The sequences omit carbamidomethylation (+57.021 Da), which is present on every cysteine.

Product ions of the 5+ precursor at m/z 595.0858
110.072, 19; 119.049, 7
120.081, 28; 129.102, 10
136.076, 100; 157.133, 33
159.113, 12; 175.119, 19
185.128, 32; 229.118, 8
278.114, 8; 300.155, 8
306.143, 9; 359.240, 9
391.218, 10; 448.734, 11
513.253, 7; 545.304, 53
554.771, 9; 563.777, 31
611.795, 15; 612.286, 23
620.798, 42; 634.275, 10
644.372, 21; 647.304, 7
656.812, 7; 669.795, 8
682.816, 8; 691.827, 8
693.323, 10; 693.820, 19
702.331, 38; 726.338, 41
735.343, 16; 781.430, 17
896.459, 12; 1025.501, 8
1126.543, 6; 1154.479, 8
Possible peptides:
* IAIDAGFHHFDSASVYNTEDHVGEAIR: 0.99
Modified residues: none
Precursor mass error: +1.0 ppm
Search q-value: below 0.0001
Protein: Aldo-keto reductase family 1 member C21 (Akr1c21, Q91WR5)
Position in protein: 40-66
Organism: Mus musculus
Order not shown by the fragments: I1-A2, I3-A13, G23-E24, A25-I26
Assignments: 175.119 -> y1; 359.240 -> y3; 545.304 -> y5; 644.372 -> y6; 781.430 -> y7; 391.218 -> y7++; 896.459 -> y8; 448.734 -> y8++; 1025.501 -> y9; 513.253 -> y9++; 1126.543 -> y10; 563.777 -> y10++; 620.798 -> y11++; 702.331 -> y12++; 185.128 -> b2; 691.827 -> b13++; 735.343 -> b14++; 554.771 -> y10-H2O++; 611.795 -> y11-H2O++; 612.286 -> y11-NH3++; 693.323 -> y12-H2O++; 693.820 -> y12-NH3++; 647.304 -> b12-H2O++; 682.816 -> b13-H2O++; 726.338 -> b14-H2O++; 157.133 -> a2; 229.118 -> internal-ID; 278.114 -> internal-YN; 300.155 -> internal-AID; 110.072 -> H immonium; 120.081 -> F immonium; 136.076 -> Y immonium

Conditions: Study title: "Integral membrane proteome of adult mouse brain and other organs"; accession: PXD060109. The biological material was derived from Mus musculus. Sample details: genotype: wild type; material: kidney; extract: integral membrane fraction (carbonate-extracted); time: adult. Protease used: trypsin.